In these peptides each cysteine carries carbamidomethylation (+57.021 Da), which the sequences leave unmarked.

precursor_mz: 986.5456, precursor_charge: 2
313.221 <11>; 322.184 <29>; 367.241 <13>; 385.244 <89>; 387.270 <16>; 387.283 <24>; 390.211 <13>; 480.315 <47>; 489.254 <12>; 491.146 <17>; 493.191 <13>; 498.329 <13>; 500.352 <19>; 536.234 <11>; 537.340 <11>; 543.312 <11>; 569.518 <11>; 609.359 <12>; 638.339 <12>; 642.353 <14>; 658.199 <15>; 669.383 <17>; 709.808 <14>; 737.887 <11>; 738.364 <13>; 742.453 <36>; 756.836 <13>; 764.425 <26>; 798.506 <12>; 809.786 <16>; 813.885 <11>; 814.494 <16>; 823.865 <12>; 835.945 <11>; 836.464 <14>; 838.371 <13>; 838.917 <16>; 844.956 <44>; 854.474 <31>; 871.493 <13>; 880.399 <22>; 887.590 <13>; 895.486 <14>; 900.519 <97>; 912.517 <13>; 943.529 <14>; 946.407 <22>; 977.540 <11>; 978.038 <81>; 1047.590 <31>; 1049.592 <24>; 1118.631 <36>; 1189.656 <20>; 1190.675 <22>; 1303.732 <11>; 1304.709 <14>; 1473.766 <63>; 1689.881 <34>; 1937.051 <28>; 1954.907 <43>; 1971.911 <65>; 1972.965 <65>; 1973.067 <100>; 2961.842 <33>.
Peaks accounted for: y3 387.270; y4 500.352; y6 742.453; y8 900.519; y9 1047.590; y10 1118.631; y11 1189.656; y12 1303.732; y14++ 737.887; y16++ 844.956; b4 385.244; b5 498.329; b7 669.383; b9 854.474; y16-H2O++ 835.945; b4-H2O 367.241; b5-H2O 480.315; b6-H2O 537.340; b9-H2O 836.464; precursor-H2O++ 977.540; precursor-NH3++ 978.038
Ranking:
  ALVTLGNNAAFSANQIVIR (confidence 0.99)
Modified residues: none
Mass error: -6.8 ppm
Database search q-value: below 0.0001
Protein: Armadillo repeat containing 10 (ARMC10, A0ABI0NM64)
Residues the ladder does not order: A1-V3, G6-N7, S12-A13, N14-Q15, V17-R19

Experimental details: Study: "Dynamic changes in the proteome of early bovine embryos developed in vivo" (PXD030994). Biological source: Bos taurus. Proteins were proteolysed with trypsin. Measured on timsTOF Pro.